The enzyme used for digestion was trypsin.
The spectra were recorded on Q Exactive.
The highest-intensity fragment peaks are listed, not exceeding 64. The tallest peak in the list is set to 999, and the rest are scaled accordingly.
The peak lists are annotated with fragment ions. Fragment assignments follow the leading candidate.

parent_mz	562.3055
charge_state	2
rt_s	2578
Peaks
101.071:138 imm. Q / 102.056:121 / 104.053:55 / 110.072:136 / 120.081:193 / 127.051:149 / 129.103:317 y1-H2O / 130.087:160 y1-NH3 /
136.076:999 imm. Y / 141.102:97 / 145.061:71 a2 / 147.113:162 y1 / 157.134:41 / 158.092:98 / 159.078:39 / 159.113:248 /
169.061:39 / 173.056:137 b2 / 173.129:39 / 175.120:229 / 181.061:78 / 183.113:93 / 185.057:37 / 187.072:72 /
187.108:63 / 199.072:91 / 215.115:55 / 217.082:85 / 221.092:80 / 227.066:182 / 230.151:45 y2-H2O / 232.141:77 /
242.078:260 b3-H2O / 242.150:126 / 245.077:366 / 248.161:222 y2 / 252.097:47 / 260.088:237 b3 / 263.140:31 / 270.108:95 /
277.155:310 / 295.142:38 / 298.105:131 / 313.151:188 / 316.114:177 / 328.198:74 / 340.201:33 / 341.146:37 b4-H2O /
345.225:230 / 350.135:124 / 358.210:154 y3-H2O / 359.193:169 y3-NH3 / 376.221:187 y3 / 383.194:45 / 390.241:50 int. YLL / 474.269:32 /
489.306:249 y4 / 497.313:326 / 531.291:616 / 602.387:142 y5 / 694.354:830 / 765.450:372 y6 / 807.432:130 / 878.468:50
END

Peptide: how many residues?
Residue count: 10.

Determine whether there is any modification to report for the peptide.
None to report.

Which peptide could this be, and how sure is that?
GDSVYLLQTK
Match confidence: almost certain
Probable second peptide in the scan: EDALYGEIGR/2 at m/z 561.78, with y1 = 175.120, y2 = 232.141, b2 = 245.077, b3 = 316.114, y3 = 345.225, y4 = 474.269, y5 = 531.291, y6 = 694.354